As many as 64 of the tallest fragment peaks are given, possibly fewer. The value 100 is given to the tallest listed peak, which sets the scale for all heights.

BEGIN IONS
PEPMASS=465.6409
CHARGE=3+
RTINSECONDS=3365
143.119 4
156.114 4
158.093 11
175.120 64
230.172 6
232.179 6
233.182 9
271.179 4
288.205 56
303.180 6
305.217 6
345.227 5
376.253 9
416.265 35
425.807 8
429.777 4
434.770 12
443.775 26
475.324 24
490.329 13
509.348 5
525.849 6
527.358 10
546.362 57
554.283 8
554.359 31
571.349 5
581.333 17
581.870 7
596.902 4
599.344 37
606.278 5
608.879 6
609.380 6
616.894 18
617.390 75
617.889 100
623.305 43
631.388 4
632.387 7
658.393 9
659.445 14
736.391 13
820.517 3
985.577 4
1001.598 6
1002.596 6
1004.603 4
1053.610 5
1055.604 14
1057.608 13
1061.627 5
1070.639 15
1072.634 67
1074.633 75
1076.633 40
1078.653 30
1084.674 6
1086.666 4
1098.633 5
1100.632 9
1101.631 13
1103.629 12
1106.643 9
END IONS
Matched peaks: y1 175.12; y2 288.21; y3 345.23; y4 416.27; y6 658.39; b2++ 425.81; b3++ 490.33; b4++ 525.85; b5++ 554.36; y1-NH3 158.09; y2-NH3 271.18; tag ion 305.22
Interpretation: (tmtpro)-K(tmtpro)LEAGIR
Probability: 99%
Mods: a TMTpro tag on the N-terminus and a TMTpro tag on K1; Formula: C50[13C]14H113N13[15N]4O16; Calculated mass: 1393.8902 Da; Precursor mass error: +7.6 ppm; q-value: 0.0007; Measured neutral mass: 1393.901 Da; Order not shown by the fragments: none

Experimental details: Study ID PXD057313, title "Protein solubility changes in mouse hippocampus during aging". Sampled organism(s): Mus musculus. Sample details: run type: fraction series; material: hippocampus; fraction: 8. Enzymatic digestion was performed using trypsin. Data were collected with HCD fragmentation on Orbitrap Exploris 480.